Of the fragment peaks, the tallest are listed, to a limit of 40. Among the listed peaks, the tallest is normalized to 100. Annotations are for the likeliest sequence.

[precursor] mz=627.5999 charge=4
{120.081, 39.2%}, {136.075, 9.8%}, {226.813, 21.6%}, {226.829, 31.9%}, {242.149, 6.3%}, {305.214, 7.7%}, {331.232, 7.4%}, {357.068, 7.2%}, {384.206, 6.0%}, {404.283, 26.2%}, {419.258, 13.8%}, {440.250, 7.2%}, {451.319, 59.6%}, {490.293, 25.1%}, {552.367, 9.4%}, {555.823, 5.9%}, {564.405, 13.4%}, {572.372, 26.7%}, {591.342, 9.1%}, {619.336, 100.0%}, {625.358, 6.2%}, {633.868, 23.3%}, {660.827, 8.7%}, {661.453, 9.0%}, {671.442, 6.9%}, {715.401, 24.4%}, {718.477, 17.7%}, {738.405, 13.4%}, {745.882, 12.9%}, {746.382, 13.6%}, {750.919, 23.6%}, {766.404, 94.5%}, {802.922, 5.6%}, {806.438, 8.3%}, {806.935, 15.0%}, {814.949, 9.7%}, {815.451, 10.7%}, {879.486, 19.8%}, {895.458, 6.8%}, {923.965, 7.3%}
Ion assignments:
mz,ion
451.319,y1
564.405,y2
661.453,y3
331.232,y3²⁺
718.477,y4
555.823,y8²⁺
633.868,y10²⁺
715.401,y11²⁺
750.919,y12²⁺
814.949,y13²⁺
419.258,b1
490.293,b2
619.336,b3
766.404,b4
879.486,b5
625.358,y10-NH3²⁺
806.438,y13-NH3²⁺
591.342,a3
738.405,a4
242.149,int LQ
120.081,imm F
136.075,imm Y
305.214,whole tag
806.935,y13-NH3²⁺ M+1
815.451,y13²⁺ M+1
Candidate sequences:
  (+304.21)-NAEFLQAYGVAIADGPLK(+304.21) plus a sodium ion in place of a proton (+21.982 Da), site not determined [0.90]

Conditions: Digestion was done with trypsin. Recorded on Orbitrap Fusion Lumos.